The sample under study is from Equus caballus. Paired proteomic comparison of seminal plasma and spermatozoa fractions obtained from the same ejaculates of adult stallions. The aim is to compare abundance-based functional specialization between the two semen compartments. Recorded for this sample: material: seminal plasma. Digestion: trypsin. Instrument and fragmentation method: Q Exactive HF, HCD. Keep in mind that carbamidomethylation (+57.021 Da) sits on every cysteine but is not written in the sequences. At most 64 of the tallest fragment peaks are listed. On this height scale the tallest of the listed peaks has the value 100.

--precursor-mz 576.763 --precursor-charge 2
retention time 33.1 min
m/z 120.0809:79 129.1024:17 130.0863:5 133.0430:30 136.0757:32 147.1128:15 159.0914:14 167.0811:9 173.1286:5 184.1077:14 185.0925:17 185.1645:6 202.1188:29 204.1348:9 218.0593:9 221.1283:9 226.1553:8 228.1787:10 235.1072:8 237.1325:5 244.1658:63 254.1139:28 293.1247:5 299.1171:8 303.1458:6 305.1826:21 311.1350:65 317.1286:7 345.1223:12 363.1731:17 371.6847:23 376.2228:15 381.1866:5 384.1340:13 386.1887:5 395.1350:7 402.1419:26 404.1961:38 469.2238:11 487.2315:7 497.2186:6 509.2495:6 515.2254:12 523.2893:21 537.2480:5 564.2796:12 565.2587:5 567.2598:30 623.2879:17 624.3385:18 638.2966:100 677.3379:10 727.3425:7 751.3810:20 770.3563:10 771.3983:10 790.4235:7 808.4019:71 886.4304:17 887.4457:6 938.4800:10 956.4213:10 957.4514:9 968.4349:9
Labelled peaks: y1 +K = 147.1128, y2 +P = 244.1658, y3 +C = 404.1961, y4 +Y = 567.2598, y5 +A = 638.2966, y6 +I = 751.3810, y7 +G = 808.4019, y8 +C = 968.4349, b2 +(fo)-VG = 185.0925, b3 +C = 345.1223, b4 +G = 402.1419, b5 +I = 515.2254, y1-H2O = 129.1024, y1-NH3 = 130.0863, y2-H2O = 226.1553, y3-H2O = 386.1887, y5-NH3(2+) = 311.1350, b2-H2O = 167.0811, b4-H2O = 384.1340, b5-H2O = 497.2186, a3 = 317.1286, a5 = 487.2315, internal GC = 218.0593, internal AY = 235.1072, internal AYC = 395.1350, immonium C(cam) = 133.0430, immonium Y = 136.0757
Rank 1: (fo)-VGCGIAYCPK
How sure: probable, 85%
Alternative assignments: nothing close
Mods: formylation on the N-terminus
Elemental formula: C49H77N13O15S2
Calculated monoisotopic mass: 1151.5104 Da
Share of listed intensity explained: 56%
Bond coverage: 8 of 9
Precursor neutral mass: 1151.511 Da